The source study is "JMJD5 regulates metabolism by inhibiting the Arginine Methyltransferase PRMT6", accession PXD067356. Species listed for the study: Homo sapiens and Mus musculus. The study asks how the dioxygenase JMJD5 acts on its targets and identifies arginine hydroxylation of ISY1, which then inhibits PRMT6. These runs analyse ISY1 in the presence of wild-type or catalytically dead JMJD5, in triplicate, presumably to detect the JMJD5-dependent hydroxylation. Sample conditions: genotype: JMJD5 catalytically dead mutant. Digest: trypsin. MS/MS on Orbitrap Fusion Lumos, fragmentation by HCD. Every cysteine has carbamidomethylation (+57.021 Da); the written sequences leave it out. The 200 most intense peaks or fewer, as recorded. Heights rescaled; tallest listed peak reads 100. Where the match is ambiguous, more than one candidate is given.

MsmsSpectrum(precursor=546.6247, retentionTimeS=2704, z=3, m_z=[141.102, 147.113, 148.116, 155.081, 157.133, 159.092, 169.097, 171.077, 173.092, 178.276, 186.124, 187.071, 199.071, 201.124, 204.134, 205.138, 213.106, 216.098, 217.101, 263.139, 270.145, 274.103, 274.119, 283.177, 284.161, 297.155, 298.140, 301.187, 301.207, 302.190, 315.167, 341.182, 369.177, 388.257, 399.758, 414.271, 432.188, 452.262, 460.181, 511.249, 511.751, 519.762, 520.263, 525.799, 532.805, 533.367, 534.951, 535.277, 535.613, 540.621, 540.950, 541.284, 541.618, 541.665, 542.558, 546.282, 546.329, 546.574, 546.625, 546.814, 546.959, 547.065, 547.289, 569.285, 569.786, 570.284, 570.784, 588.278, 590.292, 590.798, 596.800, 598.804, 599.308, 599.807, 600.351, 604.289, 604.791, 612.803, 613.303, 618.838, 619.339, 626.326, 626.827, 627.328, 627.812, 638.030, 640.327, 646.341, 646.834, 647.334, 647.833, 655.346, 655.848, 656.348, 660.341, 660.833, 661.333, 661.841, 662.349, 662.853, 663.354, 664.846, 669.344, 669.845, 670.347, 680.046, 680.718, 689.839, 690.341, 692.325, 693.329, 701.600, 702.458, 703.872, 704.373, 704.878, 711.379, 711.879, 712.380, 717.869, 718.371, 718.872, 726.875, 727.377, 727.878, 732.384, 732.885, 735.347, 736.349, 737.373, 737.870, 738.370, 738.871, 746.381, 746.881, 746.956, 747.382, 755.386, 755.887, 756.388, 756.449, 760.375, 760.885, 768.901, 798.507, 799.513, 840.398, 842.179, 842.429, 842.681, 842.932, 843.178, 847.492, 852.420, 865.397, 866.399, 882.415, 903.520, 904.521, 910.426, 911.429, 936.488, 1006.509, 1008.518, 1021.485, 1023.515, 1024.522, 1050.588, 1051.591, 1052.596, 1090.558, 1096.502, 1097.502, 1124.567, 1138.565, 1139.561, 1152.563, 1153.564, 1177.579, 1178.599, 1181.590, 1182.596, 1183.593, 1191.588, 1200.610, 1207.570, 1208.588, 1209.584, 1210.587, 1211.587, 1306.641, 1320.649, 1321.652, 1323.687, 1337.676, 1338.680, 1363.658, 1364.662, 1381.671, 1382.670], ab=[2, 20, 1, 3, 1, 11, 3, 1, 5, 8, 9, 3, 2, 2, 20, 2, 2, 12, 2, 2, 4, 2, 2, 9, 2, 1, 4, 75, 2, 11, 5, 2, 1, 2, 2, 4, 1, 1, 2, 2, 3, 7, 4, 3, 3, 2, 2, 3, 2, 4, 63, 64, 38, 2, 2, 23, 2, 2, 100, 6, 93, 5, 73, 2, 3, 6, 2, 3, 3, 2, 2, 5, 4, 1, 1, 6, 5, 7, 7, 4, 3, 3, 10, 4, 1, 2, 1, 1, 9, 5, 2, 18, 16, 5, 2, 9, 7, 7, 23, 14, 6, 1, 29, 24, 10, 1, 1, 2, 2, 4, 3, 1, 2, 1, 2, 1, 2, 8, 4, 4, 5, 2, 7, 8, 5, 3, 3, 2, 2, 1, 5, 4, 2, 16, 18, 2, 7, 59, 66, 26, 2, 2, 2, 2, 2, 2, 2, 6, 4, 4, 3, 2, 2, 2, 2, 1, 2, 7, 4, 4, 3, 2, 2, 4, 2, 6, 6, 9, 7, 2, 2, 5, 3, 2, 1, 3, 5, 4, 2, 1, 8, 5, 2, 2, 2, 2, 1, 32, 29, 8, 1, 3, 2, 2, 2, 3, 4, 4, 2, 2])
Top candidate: KGESWFFRWLPGK
Probability correct: 99%
Mods: none
Precursor error: +0.5 ppm
Source protein: Protein transport protein Sec16A (SEC16A, O15027)
Position in protein: 2104-2116
Observed mass: 1636.852 Da
Stretches of unproven order: none
Peaks accounted for: y1 147.113 | y1 isotope 148.116 | int PG 155.081 | immonium W 159.092 | b2-NH3 169.097 | b2 186.124 | int GE 187.071 | y2 204.134 | y2 isotope 205.138 | int GES 274.103 | int SW 274.119 | y3-H2O 283.177 | y3-NH3 284.161 | b3-H2O 297.155 | b3-NH3 298.140 | y3 301.187 | y3 isotope 302.190 | b3 315.167 | y4 414.271 | y7++ 452.262 | int GESW 460.181 | b8-NH3++ 511.249 | b8-NH3++ isotope 511.751 | b8++ 519.762 | b8++ isotope 520.263 | y8++ 525.799 | p-H2O+++ 540.621 | p-NH3+++ 540.950 | p-NH3+++ isotope 541.284 | p-NH3+++ 2nd isotope 541.618 | p+++ 546.625 | p+++ isotope 546.959 | p+++ 2nd isotope 547.289 | b5 588.278 | y5 600.351 | b9-NH3++ 604.289 | b9-NH3++ isotope 604.791 | b9++ 612.803 | b9++ isotope 613.303 | y9++ 618.838 | y9++ isotope 619.339 | b10-H2O++ 660.341 | b10-NH3++ 660.833 | b10-NH3++ isotope 661.333 | b10-NH3++ 2nd isotope 661.841 | y10++ 662.349 | y10++ isotope 662.853 | y10++ 2nd isotope 663.354 | b10++ 669.344 | b10++ isotope 669.845 | b10++ 2nd isotope 670.347 | b11++ 717.869 | b11++ isotope 718.371 | b11++ 2nd isotope 718.872 | y11++ 726.875 | y11++ isotope 727.377 | y11++ 2nd isotope 727.878 | b6 735.347 | b6 isotope 736.349 | b12-H2O++ 737.373 | b12-NH3++ 737.870 | b12-NH3++ isotope 738.370 | b12-NH3++ 2nd isotope 738.871 | b12++ 746.381 | b12++ isotope 746.881 | b12++ 2nd isotope 747.382 | y12++ 755.386 | y12++ isotope 755.887 | y12++ 2nd isotope 756.388 | y6 756.449 | b7 882.415 | y7 903.520 | y7 isotope 904.521 | b8-NH3 1021.485 | y8 1050.588 | y8 isotope 1051.591 | y8 2nd isotope 1052.596 | b9-NH3 1207.570 | b10-NH3 1320.649 | b10-NH3 isotope 1321.652 | b10 1337.676 | b10 isotope 1338.680